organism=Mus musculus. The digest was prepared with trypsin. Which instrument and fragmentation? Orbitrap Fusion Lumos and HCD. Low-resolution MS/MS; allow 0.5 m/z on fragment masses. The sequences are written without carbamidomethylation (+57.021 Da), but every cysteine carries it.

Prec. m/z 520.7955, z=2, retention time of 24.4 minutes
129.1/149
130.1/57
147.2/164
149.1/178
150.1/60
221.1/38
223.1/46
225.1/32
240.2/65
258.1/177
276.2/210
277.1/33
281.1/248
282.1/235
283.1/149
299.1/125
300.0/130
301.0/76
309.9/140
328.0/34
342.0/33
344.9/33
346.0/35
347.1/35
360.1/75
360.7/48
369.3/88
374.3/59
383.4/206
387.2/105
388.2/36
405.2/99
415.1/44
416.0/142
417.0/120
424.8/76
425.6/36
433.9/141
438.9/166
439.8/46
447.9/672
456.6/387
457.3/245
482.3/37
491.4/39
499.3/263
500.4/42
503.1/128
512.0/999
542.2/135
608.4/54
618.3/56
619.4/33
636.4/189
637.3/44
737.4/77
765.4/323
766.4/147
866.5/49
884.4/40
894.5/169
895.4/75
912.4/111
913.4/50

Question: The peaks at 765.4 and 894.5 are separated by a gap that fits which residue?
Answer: For a gap of 129.1, the match is glutamate (E), with residue mass 129.0.

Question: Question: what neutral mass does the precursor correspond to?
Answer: The neutral mass is 1039.576 Da, from (m/z − 1.00728) × 2.

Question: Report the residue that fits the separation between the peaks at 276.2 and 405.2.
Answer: For a gap of 129.0, the match is glutamate (E), with residue mass 129.0.

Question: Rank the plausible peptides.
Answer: RLTKHEEK
ID confidence: confident

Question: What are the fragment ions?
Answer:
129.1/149 a1 or y1-H2O
130.1/57 ?
147.2/164 y1
149.1/178 ?
150.1/60 ?
221.1/38 ?
223.1/46 ?
225.1/32 ?
240.2/65 ?
258.1/177 y2-H2O
276.2/210 y2
277.1/33 ?
281.1/248 ?
282.1/235 ?
283.1/149 ?
299.1/125 ?
300.0/130 ?
301.0/76 ?
309.9/140 ?
328.0/34 ?
342.0/33 ?
344.9/33 ?
346.0/35 ?
347.1/35 ?
360.1/75 ?
360.7/48 ?
369.3/88 ?
374.3/59 ?
383.4/206 b6(2+)
387.2/105 y3-H2O
388.2/36 ?
405.2/99 y3
415.1/44 ?
416.0/142 ?
417.0/120 ?
424.8/76 ?
425.6/36 ?
433.9/141 y7-H2O(2+)
438.9/166 ?
439.8/46 ?
447.9/672 b7(2+)
456.6/387 ?
457.3/245 ?
482.3/37 b4-NH3
491.4/39 ?
499.3/263 b4
500.4/42 b4+i
503.1/128 ?
512.0/999 p-H2O(2+)
542.2/135 y4
608.4/54 a5
618.3/56 b5-H2O
619.4/33 ?
636.4/189 b5
637.3/44 b5+i
737.4/77 a6
765.4/323 b6
766.4/147 b6+i
866.5/49 ?
884.4/40 y7
894.5/169 b7
895.4/75 b7+i
912.4/111 ?
913.4/50 ?